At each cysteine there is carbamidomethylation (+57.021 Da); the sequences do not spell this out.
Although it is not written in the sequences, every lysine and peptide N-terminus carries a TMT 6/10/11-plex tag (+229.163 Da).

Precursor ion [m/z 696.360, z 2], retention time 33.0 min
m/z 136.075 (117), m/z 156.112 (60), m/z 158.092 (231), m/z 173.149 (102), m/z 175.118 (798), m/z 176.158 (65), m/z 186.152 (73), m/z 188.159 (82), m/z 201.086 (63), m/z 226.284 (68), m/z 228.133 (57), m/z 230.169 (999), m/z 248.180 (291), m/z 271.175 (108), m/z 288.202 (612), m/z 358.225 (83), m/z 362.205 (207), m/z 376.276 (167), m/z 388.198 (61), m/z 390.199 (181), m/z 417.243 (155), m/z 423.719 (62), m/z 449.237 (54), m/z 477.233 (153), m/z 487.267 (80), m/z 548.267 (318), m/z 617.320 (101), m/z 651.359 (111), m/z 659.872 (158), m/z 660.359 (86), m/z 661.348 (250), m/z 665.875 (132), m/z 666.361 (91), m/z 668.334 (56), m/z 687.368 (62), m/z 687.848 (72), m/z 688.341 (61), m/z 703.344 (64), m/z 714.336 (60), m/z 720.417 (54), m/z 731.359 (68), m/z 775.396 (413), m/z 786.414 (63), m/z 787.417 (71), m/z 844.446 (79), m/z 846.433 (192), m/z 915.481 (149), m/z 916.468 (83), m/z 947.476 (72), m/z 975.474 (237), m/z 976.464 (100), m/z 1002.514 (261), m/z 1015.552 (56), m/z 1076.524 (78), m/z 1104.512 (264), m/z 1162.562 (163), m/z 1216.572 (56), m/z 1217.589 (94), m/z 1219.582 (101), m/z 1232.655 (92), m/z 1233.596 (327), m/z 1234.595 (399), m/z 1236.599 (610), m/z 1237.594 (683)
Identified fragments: y1-NH3 (158.09), y1 (175.12), internal-AE (201.09), internal-LN (228.13), cleaved tag (230.17), y2-NH3 (271.18), y2 (288.20), a1 (362.21), b1 (390.20), y3 (417.24), a2 (449.24), b2 (477.23), b3 (548.27), y5 (617.32), b4 (661.35), prec-NH3++ (687.85), y6-NH3 (714.34), y6 (731.36), b5 (775.40), y7 (844.45), b6 (846.43), y8 (915.48), a7 (947.48), b7 (975.47), y9 (1002.51), a8 (1076.52), b8 (1104.51), b9 (1217.59)
Shortlist:
1. CSALNAEELR | 0.99
Formula: C54[13C]4H99N16[15N]O20S
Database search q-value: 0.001
Neutral mass: 1390.705 Da
Order taken from the database: none

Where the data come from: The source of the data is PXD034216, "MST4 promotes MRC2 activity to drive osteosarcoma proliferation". The origin of the sample is Homo sapiens. The sample: strain: SaOS-2; material: osteosarcoma cells; tmt mix: MST4 overexpression and empty vector control, three replicates each. The protease here was trypsin. Tandem mass spectra were obtained on Orbitrap Fusion by means of HCD fragmentation.